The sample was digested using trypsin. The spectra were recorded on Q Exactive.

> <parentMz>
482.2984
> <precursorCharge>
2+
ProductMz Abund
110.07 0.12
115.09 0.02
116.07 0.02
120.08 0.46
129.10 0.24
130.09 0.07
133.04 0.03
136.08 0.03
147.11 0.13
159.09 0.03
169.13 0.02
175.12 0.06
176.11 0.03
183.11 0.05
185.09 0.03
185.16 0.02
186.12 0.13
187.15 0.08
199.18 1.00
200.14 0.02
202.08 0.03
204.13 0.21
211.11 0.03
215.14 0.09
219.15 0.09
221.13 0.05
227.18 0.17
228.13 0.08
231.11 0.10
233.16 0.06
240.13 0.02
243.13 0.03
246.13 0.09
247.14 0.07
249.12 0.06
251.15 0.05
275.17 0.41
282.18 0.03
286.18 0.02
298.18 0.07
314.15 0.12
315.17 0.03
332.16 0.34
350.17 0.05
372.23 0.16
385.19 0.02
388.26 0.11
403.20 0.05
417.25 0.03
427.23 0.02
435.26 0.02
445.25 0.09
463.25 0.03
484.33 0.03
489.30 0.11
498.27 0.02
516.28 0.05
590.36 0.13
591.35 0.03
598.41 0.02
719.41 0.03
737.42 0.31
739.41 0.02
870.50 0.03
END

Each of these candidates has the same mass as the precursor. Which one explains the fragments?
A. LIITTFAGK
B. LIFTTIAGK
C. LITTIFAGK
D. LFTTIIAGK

B, peptide LIFTTIAGK.

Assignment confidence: high, 99%
Explained peaks: immonium F 120.08; y1-H2O 129.10; y1-NH3 130.09; y1 147.11; y2-H2O 186.12; TI-CO internal 187.15; a2 199.18; y2 204.13; TI internal 215.14; FT-CO internal 221.13; b2 227.18; FT-H2O internal 231.11; FT internal 249.12; y3 275.17; TIA internal 286.18; FTT-H2O internal 332.16; FTT internal 350.17; y4 388.26; IFTT internal 463.25; y5 489.30; y6 590.36; y7-H2O 719.41; y7 737.42